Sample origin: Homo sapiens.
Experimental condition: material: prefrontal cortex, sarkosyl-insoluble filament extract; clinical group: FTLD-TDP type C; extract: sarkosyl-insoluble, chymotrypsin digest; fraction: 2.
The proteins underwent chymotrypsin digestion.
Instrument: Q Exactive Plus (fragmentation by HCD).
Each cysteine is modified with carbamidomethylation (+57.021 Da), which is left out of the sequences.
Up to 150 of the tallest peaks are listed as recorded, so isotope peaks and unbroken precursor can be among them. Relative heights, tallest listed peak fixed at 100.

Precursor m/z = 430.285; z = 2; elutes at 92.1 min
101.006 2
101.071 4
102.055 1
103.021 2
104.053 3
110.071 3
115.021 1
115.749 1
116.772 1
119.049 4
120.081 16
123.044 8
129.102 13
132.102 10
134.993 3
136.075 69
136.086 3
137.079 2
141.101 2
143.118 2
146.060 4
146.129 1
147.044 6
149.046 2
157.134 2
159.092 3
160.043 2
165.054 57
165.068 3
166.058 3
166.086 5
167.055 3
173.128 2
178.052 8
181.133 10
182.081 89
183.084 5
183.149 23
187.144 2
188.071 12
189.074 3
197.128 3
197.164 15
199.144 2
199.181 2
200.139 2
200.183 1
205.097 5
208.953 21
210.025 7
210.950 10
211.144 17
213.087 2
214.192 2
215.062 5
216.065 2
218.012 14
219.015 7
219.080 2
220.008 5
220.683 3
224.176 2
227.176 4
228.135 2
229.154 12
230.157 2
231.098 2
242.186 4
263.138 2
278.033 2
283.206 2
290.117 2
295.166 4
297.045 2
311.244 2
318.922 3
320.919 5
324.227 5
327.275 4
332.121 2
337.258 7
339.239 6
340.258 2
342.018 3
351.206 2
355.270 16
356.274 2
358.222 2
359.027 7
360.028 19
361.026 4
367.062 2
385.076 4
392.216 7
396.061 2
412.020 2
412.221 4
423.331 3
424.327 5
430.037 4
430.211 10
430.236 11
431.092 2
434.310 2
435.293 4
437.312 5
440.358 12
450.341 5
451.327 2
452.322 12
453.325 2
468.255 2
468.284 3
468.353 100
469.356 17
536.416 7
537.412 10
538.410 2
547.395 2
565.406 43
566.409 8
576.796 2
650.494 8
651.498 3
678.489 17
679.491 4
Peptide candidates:
- KLIIPIY, firm
PTMs: none | Share of listed intensity explained: 51% | Cleavages seen: 5 of 6 | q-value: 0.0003 | Source protein: Dedicator of cytokinesis protein 9 (DOCK9, Q9BZ29) | Protein positions: 1739-1745 | Observed mass: 858.555 Da | Order not fixed by the main ion series: K1-L2
Peaks accounted for: [(136.075, "imm(Y)"), (137.079, "imm(Y) isotope"), (182.081, "y1"), (183.084, "y1 isotope"), (183.149, "int(IP-CO)"), (199.181, "int(LI-CO)"), (211.144, "int(IP)"), (214.192, "a2"), (224.176, "b2-H2O"), (227.176, "int(LI)"), (242.186, "b2"), (283.206, "b5++"), (295.166, "y2"), (324.227, "int(IIP)"), (327.275, "a3"), (337.258, "b3-H2O"), (340.258, "int(LII)"), (355.270, "b3"), (356.274, "b3 isotope"), (392.216, "y3"), (437.312, "int(LIIP)"), (440.358, "a4"), (450.341, "b4-H2O"), (451.327, "b4-NH3"), (468.353, "b4"), (469.356, "b4 isotope"), (537.412, "a5"), (547.395, "b5-H2O"), (565.406, "b5"), (566.409, "b5 isotope"), (650.494, "a6"), (651.498, "a6 isotope"), (678.489, "b6"), (679.491, "b6 isotope")]